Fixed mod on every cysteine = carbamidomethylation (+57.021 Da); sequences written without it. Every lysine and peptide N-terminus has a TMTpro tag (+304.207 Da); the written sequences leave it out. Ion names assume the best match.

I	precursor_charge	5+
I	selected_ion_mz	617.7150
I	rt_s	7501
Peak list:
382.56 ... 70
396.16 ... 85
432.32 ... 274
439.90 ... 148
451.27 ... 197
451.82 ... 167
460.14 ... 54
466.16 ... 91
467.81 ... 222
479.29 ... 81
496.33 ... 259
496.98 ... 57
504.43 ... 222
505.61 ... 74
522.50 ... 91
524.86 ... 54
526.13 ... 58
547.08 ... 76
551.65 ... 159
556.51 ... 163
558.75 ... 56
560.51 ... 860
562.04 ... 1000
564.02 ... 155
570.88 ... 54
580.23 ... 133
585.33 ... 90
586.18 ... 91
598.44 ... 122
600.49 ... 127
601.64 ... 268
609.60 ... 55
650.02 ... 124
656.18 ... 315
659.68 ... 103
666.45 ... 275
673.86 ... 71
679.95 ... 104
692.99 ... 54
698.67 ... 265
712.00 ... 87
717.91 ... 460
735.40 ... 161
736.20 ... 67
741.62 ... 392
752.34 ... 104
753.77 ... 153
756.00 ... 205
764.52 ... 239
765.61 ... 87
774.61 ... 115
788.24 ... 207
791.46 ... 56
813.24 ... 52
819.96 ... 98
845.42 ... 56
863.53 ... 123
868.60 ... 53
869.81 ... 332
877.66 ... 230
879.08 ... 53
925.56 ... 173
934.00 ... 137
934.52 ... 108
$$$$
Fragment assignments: 562.04 -> y8^2 or b3, 560.51 -> b9^2, 764.52 -> b5, 877.66 -> y14^2, 756.00 -> y11^2, 451.27 -> y1, 439.90 -> y6^2, 934.00 -> y15^2, 863.53 -> b6, 934.52 -> b7, 752.34 -> b13^2, 819.96 -> y13^2, 522.50 -> y2, 765.61 -> b5 M+1
ID: AEGSDVANAVLDGADCIMLSGET[Dehydrated]AK, 0.55; or AEGSDVANAVLDGADCIMLSGE[Dehydrated]TAK, 0.30; or something unlisted, 0.15
The doubt is over which residue is modified.
From protein: Pyruvate kinase PKM (Pkm, P52480) | Protein positions: 343-367 | Organism: Mus musculus

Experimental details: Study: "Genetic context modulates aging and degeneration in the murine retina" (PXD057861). Species of origin: Mus musculus. Proteins were digested with trypsin. Fragmentation by CID; spectra measured on Orbitrap Eclipse. Fragment m/z values are accurate only to about 0.5.